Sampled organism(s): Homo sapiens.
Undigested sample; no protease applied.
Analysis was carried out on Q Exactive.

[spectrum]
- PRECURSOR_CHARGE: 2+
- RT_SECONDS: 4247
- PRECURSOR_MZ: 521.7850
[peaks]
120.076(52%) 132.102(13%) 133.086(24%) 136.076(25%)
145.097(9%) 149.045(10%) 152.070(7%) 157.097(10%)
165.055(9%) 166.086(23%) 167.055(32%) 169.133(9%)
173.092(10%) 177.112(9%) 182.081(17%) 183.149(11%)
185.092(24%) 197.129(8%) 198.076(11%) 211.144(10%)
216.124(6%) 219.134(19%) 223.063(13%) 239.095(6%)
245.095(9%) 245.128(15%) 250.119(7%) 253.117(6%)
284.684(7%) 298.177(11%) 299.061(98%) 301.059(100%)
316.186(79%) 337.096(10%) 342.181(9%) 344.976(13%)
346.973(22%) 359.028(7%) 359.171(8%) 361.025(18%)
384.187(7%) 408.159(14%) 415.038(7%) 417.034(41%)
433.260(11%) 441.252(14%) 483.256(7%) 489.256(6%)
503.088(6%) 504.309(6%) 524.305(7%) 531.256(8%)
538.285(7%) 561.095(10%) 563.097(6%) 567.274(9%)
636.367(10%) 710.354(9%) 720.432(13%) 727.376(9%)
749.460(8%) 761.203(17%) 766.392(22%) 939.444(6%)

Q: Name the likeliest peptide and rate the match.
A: {"TANPFPVPSL": 0.99}

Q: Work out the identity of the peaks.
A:
y1: 132.102
y2: 219.134
y3: 316.186
b2: 173.092
b4: 384.187
b5: 531.256
b7: 727.376
y3-H2O: 298.177
b7-NH3: 710.354
a2: 145.097

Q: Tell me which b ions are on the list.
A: b2, b4, b5 and b7.

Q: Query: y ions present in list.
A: y1, y2 and y3.